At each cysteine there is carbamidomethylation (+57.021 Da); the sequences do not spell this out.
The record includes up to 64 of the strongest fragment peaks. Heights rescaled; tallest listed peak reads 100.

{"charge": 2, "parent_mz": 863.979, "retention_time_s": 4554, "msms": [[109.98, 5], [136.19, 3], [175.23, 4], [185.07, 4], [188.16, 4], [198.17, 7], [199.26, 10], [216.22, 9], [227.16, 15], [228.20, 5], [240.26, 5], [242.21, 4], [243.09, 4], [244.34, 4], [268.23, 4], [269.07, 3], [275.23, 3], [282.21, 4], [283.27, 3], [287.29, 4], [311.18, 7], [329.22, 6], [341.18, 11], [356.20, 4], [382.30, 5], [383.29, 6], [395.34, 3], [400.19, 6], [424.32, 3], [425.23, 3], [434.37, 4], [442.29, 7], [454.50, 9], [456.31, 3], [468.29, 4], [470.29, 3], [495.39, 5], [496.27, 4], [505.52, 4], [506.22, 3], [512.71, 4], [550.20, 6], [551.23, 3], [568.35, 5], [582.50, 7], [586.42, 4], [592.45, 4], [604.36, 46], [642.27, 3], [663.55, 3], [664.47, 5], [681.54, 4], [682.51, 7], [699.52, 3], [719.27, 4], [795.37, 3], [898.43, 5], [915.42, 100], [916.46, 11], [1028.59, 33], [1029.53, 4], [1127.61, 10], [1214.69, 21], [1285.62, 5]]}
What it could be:
1. ILNTASVIPVDGLCVR, 0.99
Modified residues: only the fixed ones | Chemical formula: C75H131N21O23S | Bonds covered: 10 of 15 | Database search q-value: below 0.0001 | Observed mass: 1725.943 Da | Order taken from the database: P9-V10, G12-V15
Annotated peaks:
915.42 y8+
604.36 y5+
1028.59 y9+
1214.69 y11+
227.16 b2+
341.18 b3+
916.46 y8+ isotope
199.26 a2+
1127.61 y10+
442.29 b4+
682.51 b7-NH3+
1285.62 y12+
898.43 y8-NH3+
495.39 b5-H2O+
175.23 y1+
1029.53 y9+ isotope
719.27 y6+
795.37 b8-NH3+
699.52 b7+
425.23 b4-NH3+
424.32 b4-H2O+

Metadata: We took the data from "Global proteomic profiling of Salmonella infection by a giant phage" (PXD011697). The sample comes from Salmonella phage SPN3US. Sample conditions: material: cells; medium: M9CA medium with glucose. Peptides were generated by digestion with trypsin. Instrument for these spectra: Orbitrap Fusion Lumos. The fragment scans are low resolution (about ±0.5 m/z).